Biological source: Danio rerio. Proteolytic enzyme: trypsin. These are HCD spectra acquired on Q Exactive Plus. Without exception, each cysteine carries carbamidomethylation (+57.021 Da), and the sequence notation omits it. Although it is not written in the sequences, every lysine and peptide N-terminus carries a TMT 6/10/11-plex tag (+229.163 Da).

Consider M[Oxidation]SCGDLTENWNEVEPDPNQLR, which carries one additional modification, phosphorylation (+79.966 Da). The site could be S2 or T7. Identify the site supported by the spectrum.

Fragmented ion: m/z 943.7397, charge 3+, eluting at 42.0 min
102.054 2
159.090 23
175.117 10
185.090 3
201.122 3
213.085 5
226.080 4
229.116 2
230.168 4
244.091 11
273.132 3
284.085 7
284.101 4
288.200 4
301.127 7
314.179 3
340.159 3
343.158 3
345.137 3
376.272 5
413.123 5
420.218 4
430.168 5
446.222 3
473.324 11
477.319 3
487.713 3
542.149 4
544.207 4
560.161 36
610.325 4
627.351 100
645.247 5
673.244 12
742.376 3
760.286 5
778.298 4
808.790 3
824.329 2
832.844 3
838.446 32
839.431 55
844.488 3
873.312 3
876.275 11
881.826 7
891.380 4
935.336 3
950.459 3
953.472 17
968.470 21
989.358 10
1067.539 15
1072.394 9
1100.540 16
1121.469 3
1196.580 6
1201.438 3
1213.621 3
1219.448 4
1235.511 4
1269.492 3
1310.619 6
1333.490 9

It sits on S2: M[Oxidation]S[Phospho]CGDLTENWNEVEPDPNQLR. The assignment to S2 agrees with b5 at 876.275 and b6 at 989.358, while the assignment to T7 does not.

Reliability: secure, 99%
Identified fragments:
- 627.351: y5
- 839.431: y7
- 159.090: immonium W
- 968.470: y8
- 1067.539: y9
- 244.091: int(EN)
- 876.275: b5
- 989.358: b6
- 175.117: y1
- 1333.490: b9
- 1072.394: b7-H2O
- 301.127: int(NW)
- 1310.619: y11
- 1196.580: y10
- 213.085: int(PD)
- 430.168: int(ENW)
- 778.298: b5-H3PO4
- 891.380: b6-H3PO4
- 230.168: tag ion
- 226.080: int(EN-H2O)
- 288.200: y2
- 420.218: y7²⁺
- 544.207: int(ENWN)
- 1235.511: b9-H3PO4
- 1219.448: b8
- 610.325: y5-NH3
- 1121.469: b8-H3PO4
- 343.158: int(NEV)
- 273.132: int(NW-CO)
- 950.459: y8-H2O
- 1201.438: b8-H2O
- 185.090: int(PD-CO)
- 742.376: y6
- 1269.492: b9-CH4SO
- 446.222: b2-H3PO4
- 345.137: int(TEN)
- 340.159: int(PNQ)
- 314.179: y5²⁺
- 201.122: int(DL-CO)
- 102.054: immonium E
- 229.116: int(DL)